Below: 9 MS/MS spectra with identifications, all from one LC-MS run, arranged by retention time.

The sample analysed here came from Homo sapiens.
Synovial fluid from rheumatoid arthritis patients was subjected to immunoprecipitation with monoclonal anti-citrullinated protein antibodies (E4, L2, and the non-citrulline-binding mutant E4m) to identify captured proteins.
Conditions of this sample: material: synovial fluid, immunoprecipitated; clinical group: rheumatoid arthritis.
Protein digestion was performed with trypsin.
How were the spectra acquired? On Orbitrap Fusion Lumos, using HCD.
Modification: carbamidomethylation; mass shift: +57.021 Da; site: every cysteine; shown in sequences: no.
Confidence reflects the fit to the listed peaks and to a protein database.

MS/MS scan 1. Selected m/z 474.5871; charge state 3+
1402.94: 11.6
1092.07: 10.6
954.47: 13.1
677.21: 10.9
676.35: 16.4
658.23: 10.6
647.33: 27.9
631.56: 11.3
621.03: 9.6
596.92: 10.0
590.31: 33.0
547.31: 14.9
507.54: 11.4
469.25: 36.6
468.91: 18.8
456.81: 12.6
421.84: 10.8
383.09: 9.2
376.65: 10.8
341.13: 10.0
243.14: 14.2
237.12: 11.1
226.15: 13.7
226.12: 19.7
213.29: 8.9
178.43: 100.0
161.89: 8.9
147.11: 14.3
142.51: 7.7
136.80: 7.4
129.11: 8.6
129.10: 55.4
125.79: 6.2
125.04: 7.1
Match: KNPKFMETVAEK
Chance of being right: 99%
Modifications: none; Explained intensity: 39%; Bond coverage: 6 of 11; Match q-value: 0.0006
Identified fragments:
147.11,y1
547.31,y5
676.35,y6
954.47,y8
590.31,y10^2+
647.33,y11^2+
243.14,b2
129.10,y1-H2O
226.12,b2-NH3
468.91,prec-NH3^3+

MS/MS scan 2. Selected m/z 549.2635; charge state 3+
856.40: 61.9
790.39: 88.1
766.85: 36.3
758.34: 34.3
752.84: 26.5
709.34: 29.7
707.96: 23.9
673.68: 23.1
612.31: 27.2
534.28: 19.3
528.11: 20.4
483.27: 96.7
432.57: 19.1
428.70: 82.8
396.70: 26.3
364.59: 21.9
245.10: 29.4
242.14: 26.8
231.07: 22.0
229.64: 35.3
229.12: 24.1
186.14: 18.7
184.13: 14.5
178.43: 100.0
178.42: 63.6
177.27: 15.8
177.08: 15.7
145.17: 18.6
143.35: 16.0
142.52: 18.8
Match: LDNRYQPM[+15.9949]EPNPR
Chance of being right: 90%
Modifications: oxidation on M8; Explained intensity: 53%; Bond coverage: 5 of 12; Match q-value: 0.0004
Identified fragments:
483.27,y4
242.14,y4^2+
612.31,y5
856.40,y7
428.70,y7^2+
709.34,y11^2+
766.85,y12^2+
229.12,b2
790.39,b6
396.70,y7-CH4SO^2+
758.34,y12-NH3^2+
245.10,int PM[+15.9949]

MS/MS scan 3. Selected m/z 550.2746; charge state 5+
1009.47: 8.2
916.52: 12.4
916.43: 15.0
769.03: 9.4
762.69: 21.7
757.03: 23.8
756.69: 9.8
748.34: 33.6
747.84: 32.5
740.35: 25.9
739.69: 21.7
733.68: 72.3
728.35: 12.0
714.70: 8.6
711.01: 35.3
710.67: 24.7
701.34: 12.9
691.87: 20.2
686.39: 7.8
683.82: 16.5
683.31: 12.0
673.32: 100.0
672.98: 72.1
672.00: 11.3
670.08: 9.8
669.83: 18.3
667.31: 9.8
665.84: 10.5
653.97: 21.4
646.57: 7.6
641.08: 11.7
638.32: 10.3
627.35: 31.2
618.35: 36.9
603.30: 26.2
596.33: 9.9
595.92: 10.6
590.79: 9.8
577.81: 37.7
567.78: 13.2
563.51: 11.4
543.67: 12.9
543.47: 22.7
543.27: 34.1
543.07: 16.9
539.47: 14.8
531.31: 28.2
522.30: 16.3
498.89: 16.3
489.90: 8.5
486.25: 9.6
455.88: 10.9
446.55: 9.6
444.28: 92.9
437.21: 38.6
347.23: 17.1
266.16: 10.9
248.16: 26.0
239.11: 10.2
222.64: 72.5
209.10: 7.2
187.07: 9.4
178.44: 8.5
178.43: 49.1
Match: ADYEKHKVYACEVTHQGLSSPVTK
Chance of being right: 99%
Modifications: only the fixed ones; Explained intensity: 60%; Bond coverage: 15 of 23; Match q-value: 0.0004
Identified fragments:
248.16,y2
347.23,y3
444.28,y4
222.64,y4^2+
531.31,y5
266.16,y5^2+
618.35,y6
916.52,y9
577.81,y11^2+
627.35,y12^2+
691.87,y13^2+
187.07,b2
486.25,b8^2+
567.78,b9^2+
603.30,b10^2+
683.31,b11^2+
455.88,b11^3+
747.84,b12^2+
498.89,b12^3+
916.43,b15^2+
653.97,b16^3+
672.98,b17^3+
710.67,b18^3+
739.69,b19^3+
239.11,int TH
673.32,b17^3+ iso1
683.82,b11^2+ iso1
711.01,b18^3+ iso1
748.34,b12^2+ iso1

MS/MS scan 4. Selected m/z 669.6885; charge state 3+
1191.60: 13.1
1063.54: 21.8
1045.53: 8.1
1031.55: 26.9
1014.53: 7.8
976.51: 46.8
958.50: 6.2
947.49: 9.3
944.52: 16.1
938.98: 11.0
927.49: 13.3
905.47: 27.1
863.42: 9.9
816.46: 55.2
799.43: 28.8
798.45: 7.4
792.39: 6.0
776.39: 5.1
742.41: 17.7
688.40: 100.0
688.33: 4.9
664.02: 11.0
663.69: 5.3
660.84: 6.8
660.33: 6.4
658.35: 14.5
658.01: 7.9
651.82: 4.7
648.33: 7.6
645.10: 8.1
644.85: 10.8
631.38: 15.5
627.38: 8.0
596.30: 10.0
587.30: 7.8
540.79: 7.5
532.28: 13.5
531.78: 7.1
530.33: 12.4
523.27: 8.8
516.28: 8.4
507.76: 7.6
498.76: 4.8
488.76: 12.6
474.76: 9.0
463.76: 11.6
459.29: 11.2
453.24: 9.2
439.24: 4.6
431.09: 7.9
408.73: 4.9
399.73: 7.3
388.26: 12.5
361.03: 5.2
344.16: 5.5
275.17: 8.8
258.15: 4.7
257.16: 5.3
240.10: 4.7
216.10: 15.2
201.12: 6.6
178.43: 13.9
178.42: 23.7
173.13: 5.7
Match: ISQKGLDYASQQGTAALQK
Chance of being right: 99%
Modifications: none; Explained intensity: 80%; Bond coverage: 14 of 18; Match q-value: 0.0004
Identified fragments:
275.17,y2
388.26,y3
459.29,y4
530.33,y5
631.38,y6
688.40,y7
816.46,y8
408.73,y8^2+
944.52,y9
1031.55,y10
516.28,y10^2+
947.49,y18^2+
201.12,b2
627.38,b6
742.41,b7
905.47,b8
453.24,b8^2+
976.51,b9
488.76,b9^2+
1063.54,b10
532.28,b10^2+
1191.60,b11
596.30,b11^2+
660.33,b12^2+
257.16,y2-H2O
258.15,y2-NH3
798.45,y8-H2O
799.43,y8-NH3
399.73,y8-H2O^2+
927.49,y9-NH3
463.76,y9-H2O^2+
1014.53,y10-NH3
507.76,y10-NH3^2+
938.98,y18-NH3^2+
958.50,b9-H2O
1045.53,b10-H2O
523.27,b10-H2O^2+
587.30,b11-H2O^2+
651.82,b12-NH3^2+
173.13,a2
663.69,prec-H2O^3+
216.10,int SQ
344.16,int SQQ
660.84,b12^2+ iso1
664.02,prec-H2O^3+ iso1

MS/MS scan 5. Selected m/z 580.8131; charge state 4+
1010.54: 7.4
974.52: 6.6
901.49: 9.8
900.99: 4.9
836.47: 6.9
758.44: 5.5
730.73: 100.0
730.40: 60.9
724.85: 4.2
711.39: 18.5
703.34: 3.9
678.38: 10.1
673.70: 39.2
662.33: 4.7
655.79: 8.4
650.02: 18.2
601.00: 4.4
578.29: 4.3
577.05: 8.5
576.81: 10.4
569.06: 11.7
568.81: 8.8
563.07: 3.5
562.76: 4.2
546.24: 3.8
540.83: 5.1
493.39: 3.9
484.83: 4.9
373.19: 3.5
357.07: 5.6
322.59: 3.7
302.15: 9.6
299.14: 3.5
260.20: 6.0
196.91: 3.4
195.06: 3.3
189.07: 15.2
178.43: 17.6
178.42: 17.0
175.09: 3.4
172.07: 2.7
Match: MGLAFESTKSTSPPKQAEAVLK
Chance of being right: 90%
Modifications: none; Explained intensity: 68%; Bond coverage: 10 of 21; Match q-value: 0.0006
Identified fragments:
260.20,y2
758.44,y7
540.83,y10^2+
678.38,y13^2+
836.47,y16^2+
900.99,y17^2+
601.00,y17^3+
974.52,y18^2+
650.02,y18^3+
673.70,y19^3+
711.39,y20^3+
730.40,y21^3+
189.07,b2
302.15,b3
373.19,b4
730.73,y21^3+ iso1
901.49,y17^2+ iso1

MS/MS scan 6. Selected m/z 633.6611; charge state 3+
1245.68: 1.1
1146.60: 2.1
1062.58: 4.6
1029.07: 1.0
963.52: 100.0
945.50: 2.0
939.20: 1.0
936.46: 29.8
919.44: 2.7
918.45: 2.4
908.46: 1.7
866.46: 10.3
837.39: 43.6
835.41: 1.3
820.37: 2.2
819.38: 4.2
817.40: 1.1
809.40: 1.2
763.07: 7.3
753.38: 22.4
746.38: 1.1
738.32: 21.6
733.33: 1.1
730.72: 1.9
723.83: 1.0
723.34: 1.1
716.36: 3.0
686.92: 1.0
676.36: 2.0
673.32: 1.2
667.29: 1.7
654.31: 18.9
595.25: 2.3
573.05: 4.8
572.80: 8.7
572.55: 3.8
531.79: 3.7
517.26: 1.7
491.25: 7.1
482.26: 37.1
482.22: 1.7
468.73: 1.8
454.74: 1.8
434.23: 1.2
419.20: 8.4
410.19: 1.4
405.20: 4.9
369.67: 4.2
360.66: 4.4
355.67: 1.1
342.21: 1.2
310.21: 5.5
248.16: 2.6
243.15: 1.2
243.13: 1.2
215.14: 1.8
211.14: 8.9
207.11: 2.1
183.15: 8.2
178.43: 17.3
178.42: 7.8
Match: NKCYTAVVPLVYGGETK
Chance of being right: 99%
Modifications: only the fixed ones; Explained intensity: 81%; Bond coverage: 11 of 16; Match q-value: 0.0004
Identified fragments:
248.16,y2
434.23,y4
491.25,y5
654.31,y6
753.38,y7
866.46,y8
963.52,y9
482.26,y9^2+
1062.58,y10
531.79,y10^2+
243.15,b2
667.29,b5
738.32,b6
369.67,b6^2+
837.39,b7
419.20,b7^2+
936.46,b8
468.73,b8^2+
517.26,b9^2+
1146.60,b10
1245.68,b11
945.50,y9-H2O
360.66,b6-H2O^2+
819.38,b7-H2O
820.37,b7-NH3
410.19,b7-H2O^2+
918.45,b8-H2O
919.44,b8-NH3
817.40,b15-H2O^2+
809.40,a7
908.46,a8
183.15,int PL-CO
211.14,int PL
310.21,int VPL

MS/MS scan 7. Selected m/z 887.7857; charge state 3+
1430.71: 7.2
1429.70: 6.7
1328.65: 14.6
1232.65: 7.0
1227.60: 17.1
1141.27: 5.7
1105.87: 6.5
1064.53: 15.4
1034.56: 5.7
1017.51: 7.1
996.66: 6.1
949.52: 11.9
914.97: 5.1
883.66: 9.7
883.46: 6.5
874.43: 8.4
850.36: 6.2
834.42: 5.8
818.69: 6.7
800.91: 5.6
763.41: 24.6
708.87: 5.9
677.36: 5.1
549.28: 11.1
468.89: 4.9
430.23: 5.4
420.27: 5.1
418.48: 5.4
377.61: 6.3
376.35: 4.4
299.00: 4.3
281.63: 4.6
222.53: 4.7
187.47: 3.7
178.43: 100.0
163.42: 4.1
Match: STKLTCLVTDLTTYDSVTISWTR
Chance of being right: 90%
Modifications: only the fixed ones; Explained intensity: 33%; Bond coverage: 7 of 22; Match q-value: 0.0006
Identified fragments:
549.28,y4
763.41,y6
949.52,y8
1064.53,y9
1227.60,y10
1328.65,y11
1429.70,y12
1232.65,b11
708.87,b13-H2O^2+
1430.71,y12 iso1

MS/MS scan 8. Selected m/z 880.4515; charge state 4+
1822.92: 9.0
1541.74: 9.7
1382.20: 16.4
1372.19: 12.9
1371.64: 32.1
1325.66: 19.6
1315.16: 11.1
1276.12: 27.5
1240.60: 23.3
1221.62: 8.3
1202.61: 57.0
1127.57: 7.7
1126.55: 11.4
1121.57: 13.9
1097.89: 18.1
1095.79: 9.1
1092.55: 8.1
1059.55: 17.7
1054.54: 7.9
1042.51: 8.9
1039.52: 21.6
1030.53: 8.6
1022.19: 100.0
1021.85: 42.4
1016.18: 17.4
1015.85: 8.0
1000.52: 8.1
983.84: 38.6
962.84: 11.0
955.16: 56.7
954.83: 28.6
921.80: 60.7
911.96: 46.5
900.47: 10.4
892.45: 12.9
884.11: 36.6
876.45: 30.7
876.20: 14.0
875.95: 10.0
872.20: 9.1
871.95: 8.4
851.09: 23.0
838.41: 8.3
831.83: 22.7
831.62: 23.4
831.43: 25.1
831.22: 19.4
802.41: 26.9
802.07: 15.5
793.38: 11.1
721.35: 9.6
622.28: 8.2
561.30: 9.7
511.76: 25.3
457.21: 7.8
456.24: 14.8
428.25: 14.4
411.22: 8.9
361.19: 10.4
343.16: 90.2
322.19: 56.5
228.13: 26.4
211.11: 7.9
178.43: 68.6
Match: LNDLNSVLVM[+15.9949]PTFHVPFTDLQVPSCKLDFR
Chance of being right: 90%
Modifications: oxidation on M10; Explained intensity: 67%; Bond coverage: 13 of 29; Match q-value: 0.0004
Identified fragments:
322.19,y2
511.76,y8^2+
1121.57,y9
561.30,y9^2+
1822.92,y15
911.96,y15^2+
1202.61,y20^2+
802.07,y20^3+
1276.12,y21^2+
851.09,y21^3+
1325.66,y22^2+
884.11,y22^3+
1382.20,y23^2+
921.80,y23^3+
954.83,y24^3+
983.84,y25^3+
1021.85,y26^3+
1059.55,y27^3+
1097.89,y28^3+
228.13,b2
343.16,b3
456.24,b4
211.11,b2-NH3
428.25,a4
875.95,prec-H2O^4+
876.20,prec-NH3^4+
457.21,int NDLN
802.41,y20^3+ iso1
876.45,prec-NH3^4+ iso1
955.16,y24^3+ iso1
1022.19,y26^3+ iso1

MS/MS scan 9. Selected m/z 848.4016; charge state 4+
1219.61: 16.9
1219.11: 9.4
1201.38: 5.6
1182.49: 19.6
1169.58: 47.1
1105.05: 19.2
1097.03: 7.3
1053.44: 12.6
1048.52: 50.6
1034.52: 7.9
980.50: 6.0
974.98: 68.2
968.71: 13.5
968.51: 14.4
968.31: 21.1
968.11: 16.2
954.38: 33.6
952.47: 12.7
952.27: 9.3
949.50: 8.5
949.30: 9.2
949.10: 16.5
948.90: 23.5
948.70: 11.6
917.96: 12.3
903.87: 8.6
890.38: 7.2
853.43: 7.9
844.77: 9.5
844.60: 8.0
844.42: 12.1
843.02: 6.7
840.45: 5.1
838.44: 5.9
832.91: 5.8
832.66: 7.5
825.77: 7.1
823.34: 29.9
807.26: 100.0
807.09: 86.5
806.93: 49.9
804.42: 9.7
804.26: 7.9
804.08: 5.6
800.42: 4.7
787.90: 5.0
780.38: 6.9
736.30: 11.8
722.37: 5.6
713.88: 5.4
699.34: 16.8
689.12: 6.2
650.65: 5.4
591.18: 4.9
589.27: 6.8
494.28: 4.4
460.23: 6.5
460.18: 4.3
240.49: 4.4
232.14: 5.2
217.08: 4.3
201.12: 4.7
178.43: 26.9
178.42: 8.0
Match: GRFPLYNLGFGHNVDFNFLEVMSM[+15.9949]ENNGR
Chance of being right: 90%
Modifications: oxidation on M24; Explained intensity: 39%; Bond coverage: 12 of 28; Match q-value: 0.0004
Identified fragments:
232.14,y2
460.23,y4
589.27,y5
736.30,y6
823.34,y7
954.38,y8
1053.44,y9
1182.49,y10
844.42,b15^2+
917.96,b16^2+
974.98,b17^2+
1048.52,b18^2+
699.34,b18^3+
1105.05,b19^2+
1169.58,b20^2+
1219.11,b21^2+
890.38,y8-CH4SO
1219.61,b21^2+ iso1